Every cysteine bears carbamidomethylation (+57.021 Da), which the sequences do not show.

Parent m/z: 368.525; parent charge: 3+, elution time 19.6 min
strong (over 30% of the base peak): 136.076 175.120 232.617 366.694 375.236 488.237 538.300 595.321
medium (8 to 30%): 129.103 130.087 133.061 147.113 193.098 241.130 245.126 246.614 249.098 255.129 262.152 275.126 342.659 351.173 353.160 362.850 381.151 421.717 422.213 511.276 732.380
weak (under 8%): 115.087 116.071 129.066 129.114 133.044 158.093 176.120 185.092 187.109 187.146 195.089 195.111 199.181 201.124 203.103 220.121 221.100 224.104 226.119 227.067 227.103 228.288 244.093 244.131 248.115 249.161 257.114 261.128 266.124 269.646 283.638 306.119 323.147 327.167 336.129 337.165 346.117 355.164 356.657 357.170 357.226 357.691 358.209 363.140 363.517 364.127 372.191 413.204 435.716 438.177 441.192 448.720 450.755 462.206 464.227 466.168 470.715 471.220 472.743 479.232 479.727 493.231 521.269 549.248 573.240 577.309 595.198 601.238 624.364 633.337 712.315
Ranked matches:
* KDQHGYISR - 99%
Chemical formula: C47H74N16O15
Share of listed intensity explained: 63%
Source protein: Heat shock protein hsp 19.9 (Hsp19.9, Q5R1P7)
Position in protein: 103-111
Fragment matches:
- y1+, 175.120
- y2+, 262.152
- y3+, 375.236
- y4+, 538.300
- y5+, 595.321
- y6+, 732.380
- y6++, 366.694
- y8++, 488.237
- b2+, 244.131
- b3+, 372.191
- b4++, 255.129
- b5++, 283.638
- b7++, 421.717
- y1-NH3+, 158.093
- y2-NH3+, 245.126
- y3-H2O+, 357.226
- y3-NH3+, 358.209
- y4-NH3+, 521.269
- y5-H2O+, 577.309
- y6-H2O++, 357.691
- y7-NH3++, 422.213
- y8-H2O++, 479.232
- y8-NH3++, 479.727
- b2-H2O+, 226.119
- b2-NH3+, 227.103
- b3-NH3+, 355.164
- b4-NH3++, 246.614
- b5-NH3+, 549.248
- b5-NH3++, 275.126
- b6-NH3++, 356.657
- parent-NH3+++, 362.850
- int HG, 195.089
- int IS, 201.124
- int DQ, 244.093
- int QH, 266.124
- int QHG, 323.147
- int DQH, 381.151
- int DQHG, 438.177
- immonium R, 129.114
- immonium Y, 136.076

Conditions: Source organism: Bombyx mori. The sample: material: whole animal; time: pupa, day 3 post-pupation; stage: pupa. Enzyme: trypsin. Instrument: Orbitrap Exploris 480; fragmentation: HCD.